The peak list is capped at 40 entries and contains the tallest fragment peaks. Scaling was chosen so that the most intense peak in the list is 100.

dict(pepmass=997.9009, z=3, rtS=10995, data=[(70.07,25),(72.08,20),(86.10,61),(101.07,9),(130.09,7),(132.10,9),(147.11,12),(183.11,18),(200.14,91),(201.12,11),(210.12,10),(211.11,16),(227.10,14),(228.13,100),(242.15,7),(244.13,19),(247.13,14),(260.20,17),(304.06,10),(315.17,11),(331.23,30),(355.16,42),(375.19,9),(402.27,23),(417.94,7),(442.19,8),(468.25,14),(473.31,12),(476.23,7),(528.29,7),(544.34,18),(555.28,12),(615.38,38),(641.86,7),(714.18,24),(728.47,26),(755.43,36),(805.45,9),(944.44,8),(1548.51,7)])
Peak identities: y1 (147.11), y2 (260.20), y3 (331.23), y4 (402.27), y5 (473.31), y6 (544.34), y7 (615.38), y8 (728.47), y15++ (755.43), b2 (228.13), b12++ (641.86), y1-NH3 (130.09), b2-H2O (210.12), b2-NH3 (211.11), a1 (101.07), a2 (200.14), int. LS-H2O (183.11), int. LS (201.12), int. PE (227.10), int. QI (242.15), int. ISN (315.17), int. PEQ (355.16), int. SPEQ (442.19), int. PEQI (468.25), int. PEQIS (555.28), imm(P) (70.07), imm(V) (72.08), imm(L/I) (86.10)
Proposed peptide: QVPPPHLLTLADLSPEQISNLIAAAAALK - fairly confident
Modifications: none; Formula: C136H227N35O40; Precursor mass error: +0.1 ppm; Share of listed intensity explained: 84%; Bonds covered: 11 of 28; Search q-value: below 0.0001; Protein match: ornithine carbamoyltransferase (CNAG_02812, J9VKE2); Position in protein: 35-63; Taxon: Cryptococcus neoformans; Observed mass: 2990.681 Da

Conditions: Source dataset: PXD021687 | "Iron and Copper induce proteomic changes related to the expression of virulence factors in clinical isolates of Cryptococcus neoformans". The sample was prepared from Cryptococcus neoformans VNI. The sample: strain: clinical isolate 2807 (VNI); material: cytoplasmic protein extract of yeast cells; medium: minimal medium. Digested with trypsin. Instrument = Q Exactive HF.